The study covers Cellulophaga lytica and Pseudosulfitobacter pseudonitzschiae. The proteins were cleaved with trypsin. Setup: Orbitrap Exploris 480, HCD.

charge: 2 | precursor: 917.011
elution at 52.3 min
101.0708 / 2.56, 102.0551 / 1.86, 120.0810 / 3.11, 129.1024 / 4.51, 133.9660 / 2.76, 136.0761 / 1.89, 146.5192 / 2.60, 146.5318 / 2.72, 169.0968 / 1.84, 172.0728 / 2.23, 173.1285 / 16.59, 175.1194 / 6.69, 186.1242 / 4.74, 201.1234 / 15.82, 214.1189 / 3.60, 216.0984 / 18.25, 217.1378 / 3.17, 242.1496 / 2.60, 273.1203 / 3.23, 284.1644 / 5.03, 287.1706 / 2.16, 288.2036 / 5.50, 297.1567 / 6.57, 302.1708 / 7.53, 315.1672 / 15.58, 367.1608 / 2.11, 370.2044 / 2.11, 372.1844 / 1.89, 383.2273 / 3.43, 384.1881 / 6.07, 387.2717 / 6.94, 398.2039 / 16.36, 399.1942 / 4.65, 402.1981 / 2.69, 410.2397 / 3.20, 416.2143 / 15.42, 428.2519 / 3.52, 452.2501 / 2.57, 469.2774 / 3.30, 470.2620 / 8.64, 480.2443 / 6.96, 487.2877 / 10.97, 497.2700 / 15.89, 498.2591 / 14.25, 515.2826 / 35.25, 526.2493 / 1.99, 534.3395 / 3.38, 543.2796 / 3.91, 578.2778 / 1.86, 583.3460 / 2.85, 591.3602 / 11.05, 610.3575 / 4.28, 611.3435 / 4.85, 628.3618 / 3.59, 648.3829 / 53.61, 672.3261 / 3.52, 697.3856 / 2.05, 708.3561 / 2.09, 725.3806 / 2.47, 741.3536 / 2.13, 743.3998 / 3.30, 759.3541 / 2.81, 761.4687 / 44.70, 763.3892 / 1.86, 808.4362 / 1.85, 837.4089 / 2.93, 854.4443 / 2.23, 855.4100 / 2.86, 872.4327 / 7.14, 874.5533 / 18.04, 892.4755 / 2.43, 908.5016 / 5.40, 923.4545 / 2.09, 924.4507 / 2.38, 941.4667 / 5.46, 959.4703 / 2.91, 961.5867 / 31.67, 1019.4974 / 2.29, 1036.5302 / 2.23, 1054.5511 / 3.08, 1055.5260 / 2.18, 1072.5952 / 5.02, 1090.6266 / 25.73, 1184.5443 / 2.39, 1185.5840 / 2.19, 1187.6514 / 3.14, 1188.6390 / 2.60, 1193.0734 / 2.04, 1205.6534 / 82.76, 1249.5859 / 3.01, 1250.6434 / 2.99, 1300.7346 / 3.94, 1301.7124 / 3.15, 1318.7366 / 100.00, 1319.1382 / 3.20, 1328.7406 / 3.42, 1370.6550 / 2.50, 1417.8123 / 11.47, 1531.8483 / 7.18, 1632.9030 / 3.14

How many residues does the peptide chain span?
The peptide is 17 residues long.

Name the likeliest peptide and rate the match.
1) SITNVIDESIIGGFVLR | confident

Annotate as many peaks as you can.
y(12) at 1318.7366 | y(11) at 1205.6534 | y(6) at 648.3829 | y(7) at 761.4687 | b(5) at 515.2826 | y(9) at 961.5867 | y(10) at 1090.6266 | int TN at 216.0984 | y(8) at 874.5533 | a(2) at 173.1285 | b(4)-H2O at 398.2039 | b(5)-H2O at 497.2700 | b(2) at 201.1234 | int TNV at 315.1672 | b(4) at 416.2143 | b(5)-NH3 at 498.2591 | y(13) at 1417.8123 | y(5) at 591.3602 | a(5) at 487.2877 | b(3) at 302.1708 | y(14) at 1531.8483 | b(8) at 872.4327 | y(3) at 387.2717 | y(1) at 175.1194 | int TNV-H2O at 297.1567 | y(2) at 288.2036 | b(9)-H2O at 941.4667 | precursor-NH3²⁺ at 908.5016 | b(3)-H2O at 284.1644 | b(6)-NH3 at 611.3435 | int NV-CO at 186.1242 | b(6)-H2O at 610.3575 | y(12)-H2O at 1300.7346 | int NV at 214.1189 | b(6) at 628.3618 | int ITNV at 428.2519 | y(4) at 534.3395 | b(7) at 743.3998 | y(12)-NH3 at 1301.7124 | y(11)-H2O at 1187.6514 | y(15) at 1632.9030 | immonium F at 120.0810 | b(10)-H2O at 1054.5511 | b(9) at 959.4703 | b(8)-NH3 at 855.4100 | y(11)-NH3 at 1188.6390 | b(7)-H2O at 725.3806 | b(10)-NH3 at 1055.5260 | immonium E at 102.0551 | y(15)-NH3²⁺ at 808.4362

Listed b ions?
b2, b3, b4, b5, b6, b7, b8 and b9.

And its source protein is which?
ATP synthase subunit delta (atpH, F0RHV4, Cellulophaga lytica), residues 138 to 154.

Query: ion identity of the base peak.
m/z 1318.7366, ion y(12), the last 12 residues (IDESIIGGFVLR), charge 1+.

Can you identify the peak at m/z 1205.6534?
The m/z 1205.6534 peak is y(11), meaning the last 11 residues (DESIIGGFVLR), charge 1+.